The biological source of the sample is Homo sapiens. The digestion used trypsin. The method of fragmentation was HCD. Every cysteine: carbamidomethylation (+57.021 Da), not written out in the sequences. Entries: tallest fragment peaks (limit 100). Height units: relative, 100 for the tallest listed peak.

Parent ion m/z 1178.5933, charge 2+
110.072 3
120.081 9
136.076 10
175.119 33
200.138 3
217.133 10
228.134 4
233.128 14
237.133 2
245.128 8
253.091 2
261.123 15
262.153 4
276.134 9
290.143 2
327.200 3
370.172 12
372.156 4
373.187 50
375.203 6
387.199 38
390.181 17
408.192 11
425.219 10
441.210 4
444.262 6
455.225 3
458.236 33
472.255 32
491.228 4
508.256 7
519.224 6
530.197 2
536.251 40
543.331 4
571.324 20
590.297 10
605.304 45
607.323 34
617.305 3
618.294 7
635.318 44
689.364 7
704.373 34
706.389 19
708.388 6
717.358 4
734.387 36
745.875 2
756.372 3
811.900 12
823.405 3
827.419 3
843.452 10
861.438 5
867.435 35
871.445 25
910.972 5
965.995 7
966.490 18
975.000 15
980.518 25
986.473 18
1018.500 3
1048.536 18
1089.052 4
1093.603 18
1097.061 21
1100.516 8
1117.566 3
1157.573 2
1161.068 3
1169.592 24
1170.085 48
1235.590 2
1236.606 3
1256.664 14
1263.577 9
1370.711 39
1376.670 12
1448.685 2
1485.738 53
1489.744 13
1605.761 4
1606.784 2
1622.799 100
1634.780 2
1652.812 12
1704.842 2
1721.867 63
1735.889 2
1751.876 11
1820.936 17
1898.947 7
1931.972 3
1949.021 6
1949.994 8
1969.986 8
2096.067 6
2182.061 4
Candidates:
#1 YPFQVVHDNYLLYVFAPDR	almost certain
Precursor mass error: +1.4 ppm | Matched intensity: 92% | Protein's organism: Homo sapiens | Stretches of unproven order: none
Annotation: 110.072 = immonium H; 120.081 = immonium F; 136.076 = immonium Y; 175.119 = y1; 200.138 = internal-QV-CO; 217.133 = internal-PF-CO; 228.134 = internal-QV; 233.128 = a2; 237.133 = internal-VH; 245.128 = internal-PF; 253.091 = internal-HD; 261.123 = b2; 276.134 = internal-FQ; 290.143 = y2; 327.200 = internal-QVV; 370.172 = y3-NH3; 373.187 = internal-PFQ; 375.203 = internal-FQV; 387.199 = y3; 390.181 = b3-H2O; 408.192 = b3; 441.210 = y4-NH3; 458.236 = y4; 472.255 = internal-PFQV; 508.256 = a4; 519.224 = b4-NH3; 530.197 = internal-HDNY; 536.251 = b4; 571.324 = internal-PFQVV; 605.304 = y5; 607.323 = a5; 617.305 = b5-H2O; 618.294 = b5-NH3; 635.318 = b5; 704.373 = y6; 706.389 = a6; 717.358 = b6-NH3; 734.387 = b6; 811.900 = y13++; 843.452 = a7; 861.438 = y14++; 867.435 = y7; 871.445 = b7; 910.972 = y15++; 965.995 = y16-H2O++; 966.490 = y16-NH3++; 975.000 = y16++; 980.518 = y8; 986.473 = b8; 1048.536 = y17++; 1093.603 = y9; 1097.061 = y18++; 1100.516 = b9; 1169.592 = p-H2O++; 1170.085 = p-NH3++; 1235.590 = a10; 1256.664 = y10; 1263.577 = b10; 1370.711 = y11; 1376.670 = b11; 1485.738 = y12; 1489.744 = b12; 1605.761 = y13-NH3; 1622.799 = y13; 1652.812 = b13; 1704.842 = y14-NH3; 1721.867 = y14; 1751.876 = b14; 1820.936 = y15; 1898.947 = b15; 1931.972 = y16-NH3; 1969.986 = b16; 2096.067 = y17; 2182.061 = b18